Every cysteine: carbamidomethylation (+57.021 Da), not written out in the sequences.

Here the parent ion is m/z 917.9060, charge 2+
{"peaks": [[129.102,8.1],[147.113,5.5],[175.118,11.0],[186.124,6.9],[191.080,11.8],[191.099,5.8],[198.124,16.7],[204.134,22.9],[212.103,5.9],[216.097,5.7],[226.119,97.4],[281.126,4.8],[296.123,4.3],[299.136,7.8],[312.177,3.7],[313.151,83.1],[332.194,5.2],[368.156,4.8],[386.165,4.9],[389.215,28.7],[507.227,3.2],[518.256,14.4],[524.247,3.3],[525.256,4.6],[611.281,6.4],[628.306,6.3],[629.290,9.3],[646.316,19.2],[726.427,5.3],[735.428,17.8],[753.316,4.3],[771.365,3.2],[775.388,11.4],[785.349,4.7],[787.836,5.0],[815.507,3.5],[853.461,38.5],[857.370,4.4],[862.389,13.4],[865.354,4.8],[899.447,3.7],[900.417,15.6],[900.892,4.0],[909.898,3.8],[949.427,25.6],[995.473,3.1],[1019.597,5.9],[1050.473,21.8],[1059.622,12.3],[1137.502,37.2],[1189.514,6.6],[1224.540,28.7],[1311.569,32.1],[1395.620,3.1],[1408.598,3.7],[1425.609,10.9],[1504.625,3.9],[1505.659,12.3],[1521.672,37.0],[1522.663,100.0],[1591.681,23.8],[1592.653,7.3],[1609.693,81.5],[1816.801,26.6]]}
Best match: PQSPNSSSTSTDQEGQGK
Confidence: secure, 99%
Competing matches: nothing close
Formula: C71H115N23O34; Monoisotopic mass: 1833.7977 Da; Matched intensity: 74%; Bonds covered: 15 of 17; Taxon: Streptomyces rimosus; Peptide ends: one end was not made by the enzyme
Fragment assignments:
y1-H2O+	129.102
y1+	147.113
y2-H2O+	186.124
a2+	198.124
y2+	204.134
int(PN)	212.103
int(QS)	216.097
b2+	226.119
int(SPN-H2O)	281.126
b3-NH3+	296.123
int(SPN)	299.136
b3+	313.151
y3+	332.194
int(SPNS)	386.165
y4+	389.215
b5-NH3+	507.227
y5+	518.256
b5+	524.247
b6+	611.281
y6-H2O+	628.306
y6-NH3+	629.290
y6+	646.316
y15-NH3++	753.316
b8+	785.349
y8+	862.389
y9+	949.427
y10+	1050.473
y11+	1137.502
b12+	1189.514
y12+	1224.540
y13+	1311.569
y14-NH3+	1408.598
y14+	1425.609
y15+	1522.663
y16-H2O+	1591.681
y16-NH3+	1592.653
y16+	1609.693

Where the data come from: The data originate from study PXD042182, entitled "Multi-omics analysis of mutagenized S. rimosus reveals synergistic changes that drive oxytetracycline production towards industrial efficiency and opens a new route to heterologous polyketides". Material from Streptomyces rimosus subsp. rimosus was analysed. Recorded for this sample: material: cells. Digest: trypsin. The data come from Q Exactive HF. Fragment m/z values are singly charged equivalents where a charge could be assigned, and as recorded otherwise.